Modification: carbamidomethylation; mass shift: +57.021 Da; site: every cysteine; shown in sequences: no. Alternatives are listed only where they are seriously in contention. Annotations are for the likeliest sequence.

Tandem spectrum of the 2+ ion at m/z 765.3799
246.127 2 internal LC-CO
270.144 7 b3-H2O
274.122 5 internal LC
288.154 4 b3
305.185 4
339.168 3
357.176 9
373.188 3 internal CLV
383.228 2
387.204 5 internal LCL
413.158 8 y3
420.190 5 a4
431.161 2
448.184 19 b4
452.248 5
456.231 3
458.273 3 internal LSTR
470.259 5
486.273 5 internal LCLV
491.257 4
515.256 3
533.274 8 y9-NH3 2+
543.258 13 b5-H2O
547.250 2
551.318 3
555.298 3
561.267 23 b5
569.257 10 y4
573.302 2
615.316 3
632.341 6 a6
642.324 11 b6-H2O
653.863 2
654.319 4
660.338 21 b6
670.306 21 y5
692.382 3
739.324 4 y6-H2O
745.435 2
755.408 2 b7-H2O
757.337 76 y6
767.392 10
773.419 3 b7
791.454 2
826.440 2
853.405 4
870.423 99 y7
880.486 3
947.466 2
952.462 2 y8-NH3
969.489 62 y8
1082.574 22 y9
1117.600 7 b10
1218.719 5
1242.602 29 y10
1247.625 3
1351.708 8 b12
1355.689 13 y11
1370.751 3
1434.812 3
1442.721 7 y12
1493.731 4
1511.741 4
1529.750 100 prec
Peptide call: SSLCLVLSTRPHC (secure)
Mods: only the fixed ones
Precursor error: -2.5 ppm
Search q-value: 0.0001
Source protein: Putative hydrolase DDAH2 (Ddah2, Q99LD8)
Location: 273-285
Organism: Mus musculus
Precursor neutral mass: 1528.745 Da
Termini: one end was not made by the enzyme

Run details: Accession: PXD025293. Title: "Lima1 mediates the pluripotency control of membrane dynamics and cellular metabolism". The specimen is from Mus musculus. The sample: treatment: proximity-dependent biotinylation of Lima1 interactors; extract: anti-biotin antibody enrichment of biotinylated peptides. The peptides result from digestion with trypsin. The measurements were made on timsTOF Pro. Fragments with a clear isotope pattern were recalculated as singly charged ions.